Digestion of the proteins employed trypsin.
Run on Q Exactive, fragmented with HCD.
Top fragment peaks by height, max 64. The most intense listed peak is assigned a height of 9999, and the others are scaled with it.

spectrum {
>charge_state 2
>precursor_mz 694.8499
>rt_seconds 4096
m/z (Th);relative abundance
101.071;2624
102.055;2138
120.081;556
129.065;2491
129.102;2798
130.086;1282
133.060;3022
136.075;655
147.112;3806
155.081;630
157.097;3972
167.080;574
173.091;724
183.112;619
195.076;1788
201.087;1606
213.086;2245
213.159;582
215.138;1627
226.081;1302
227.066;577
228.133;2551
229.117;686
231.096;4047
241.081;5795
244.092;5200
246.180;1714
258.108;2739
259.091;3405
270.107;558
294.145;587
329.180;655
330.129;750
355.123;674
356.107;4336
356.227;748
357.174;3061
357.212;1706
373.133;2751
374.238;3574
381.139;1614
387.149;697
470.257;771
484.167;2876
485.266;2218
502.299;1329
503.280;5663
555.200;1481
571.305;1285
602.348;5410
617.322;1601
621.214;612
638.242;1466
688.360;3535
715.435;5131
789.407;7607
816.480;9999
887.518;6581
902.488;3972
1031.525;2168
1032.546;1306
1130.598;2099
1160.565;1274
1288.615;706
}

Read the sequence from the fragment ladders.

The neutral mass of the precursor (m/z 694.8499, 2+) is 1387.685 Da.

y series | from C-terminus | start H2O + H+ (19.018):
y1 147.112: +128.094 = K
y2 246.180: +99.068 = V
y3 374.238: +128.058 = Q
y4 503.280: +129.042 = E
y5 602.348: +99.068 = V
y6 715.435: +113.087 = L/I
y7 816.480: +101.045 = T
y8 887.518: +71.038 = A
y10 1130.598: +243.080 = a gap that may be D + Q, or E + N (this step gives no order)
MH+ - last y ion: 258.09 = perhaps E + E

Partial sequence: <258.09><243.080>ATLVEQVK. Mass does not tell L from I, so L stands for either.

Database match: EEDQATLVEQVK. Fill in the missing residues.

258.09: EE, 258.085 by calculation
243.080: DQ, 243.086 by calculation
The peptide's calculated mass is 1387.683 Da.

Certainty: 99%
What each peak is: 101.07 -> imm(Q) | 102.06 -> a1 | 129.10 -> y1-H2O | 130.09 -> y1-NH3 | 147.11 -> y1 | 155.08 -> int. AT-H2O | 173.09 -> int. AT | 213.16 -> int. LV | 215.14 -> int. TL | 228.13 -> int. QV | 229.12 -> int. VE | 231.10 -> a2 | 241.08 -> b2-H2O | 244.09 -> int. DQ | 246.18 -> y2 | 258.11 -> int. EQ | 259.09 -> b2 | 355.12 -> int. EDQ-H2O | 356.11 -> b3-H2O | 356.23 -> y3-H2O | 357.17 -> int. VEQ | 357.21 -> y3-NH3 | 373.13 -> int. EDQ | 374.24 -> y3 | 470.26 -> int. LVEQ | 484.17 -> b4-H2O | 485.27 -> y4-H2O | 503.28 -> y4 | 555.20 -> b5-H2O | 602.35 -> y5 | 715.44 -> y6 | 816.48 -> y7 | 887.52 -> y8 | 1130.60 -> y10